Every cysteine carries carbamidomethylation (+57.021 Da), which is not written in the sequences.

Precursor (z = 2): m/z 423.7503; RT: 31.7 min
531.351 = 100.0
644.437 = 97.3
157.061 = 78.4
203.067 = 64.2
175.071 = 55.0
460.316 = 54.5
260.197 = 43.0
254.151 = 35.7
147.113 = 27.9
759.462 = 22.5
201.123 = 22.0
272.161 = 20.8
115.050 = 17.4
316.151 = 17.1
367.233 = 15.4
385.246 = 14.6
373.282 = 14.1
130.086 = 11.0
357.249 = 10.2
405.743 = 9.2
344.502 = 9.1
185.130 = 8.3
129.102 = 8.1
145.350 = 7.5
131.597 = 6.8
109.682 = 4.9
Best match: SDLASLLK
Reliability: very high, 99%
Mods: none
Molecular formula: C37H67N9O13
Monoisotopic mass: 845.4858 Da
Share of listed intensity explained: 79%
Bonds covered: 7 of 7
Explained peaks: 129.102 is y1-18, 130.086 is y1-17, 147.113 is y1, 175.071 is a2, 185.130 is internal LA, 201.123 is internal SL, 203.067 is b2, 254.151 is internal LAS-18, 260.197 is y2, 272.161 is internal LAS, 316.151 is b3, 373.282 is y3, 385.246 is internal LASL, 460.316 is y4, 531.351 is y5, 644.437 is y6, 759.462 is y7

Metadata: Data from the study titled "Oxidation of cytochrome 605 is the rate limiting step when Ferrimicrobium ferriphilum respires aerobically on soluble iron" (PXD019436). The sample originates from Ferrimicrobium acidiphilum DSM 19497. Sample conditions: strain: DSM 19497; material: cells. Protease for the digest: trypsin. The spectra come from Orbitrap Fusion, and fragmentation was by HCD.